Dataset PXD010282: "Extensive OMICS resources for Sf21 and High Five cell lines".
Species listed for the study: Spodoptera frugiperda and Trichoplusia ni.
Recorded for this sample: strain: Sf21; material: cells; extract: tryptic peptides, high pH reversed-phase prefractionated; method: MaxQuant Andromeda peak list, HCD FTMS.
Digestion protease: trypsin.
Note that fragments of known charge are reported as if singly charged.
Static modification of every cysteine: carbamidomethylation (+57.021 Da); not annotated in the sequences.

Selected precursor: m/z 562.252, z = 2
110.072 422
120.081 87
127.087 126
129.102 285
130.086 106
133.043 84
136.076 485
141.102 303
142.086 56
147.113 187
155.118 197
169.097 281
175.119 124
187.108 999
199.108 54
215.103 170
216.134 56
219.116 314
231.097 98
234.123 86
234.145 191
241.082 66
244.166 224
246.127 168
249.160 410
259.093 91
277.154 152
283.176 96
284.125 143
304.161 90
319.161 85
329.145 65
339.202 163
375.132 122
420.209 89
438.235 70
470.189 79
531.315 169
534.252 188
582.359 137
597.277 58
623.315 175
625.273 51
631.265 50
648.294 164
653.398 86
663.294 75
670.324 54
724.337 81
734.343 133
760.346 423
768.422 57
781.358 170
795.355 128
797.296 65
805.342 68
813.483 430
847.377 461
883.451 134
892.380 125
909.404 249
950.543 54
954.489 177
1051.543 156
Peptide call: DVNFNNTGDK
Match confidence: 0.99
Modified residues: none; Monoisotopic mass: 1122.4942 Da; Bond coverage: 7 of 9; Neutral mass: 1122.489 Da; Stretches of unproven order: D1-V2, G8-D9
Interpreted peaks: 120.081 -> imm F, 129.102 -> y(1)-H2O, 130.086 -> y(1)-NH3, 147.113 -> y(1), 187.108 -> a(2), 215.103 -> b(2), 319.161 -> y(3), 329.145 -> b(3), 420.209 -> y(4), 534.252 -> y(5), 631.265 -> y(6)-NH3, 648.294 -> y(6), 795.355 -> y(7), 805.342 -> b(7), 892.380 -> y(8)-NH3, 909.404 -> y(8)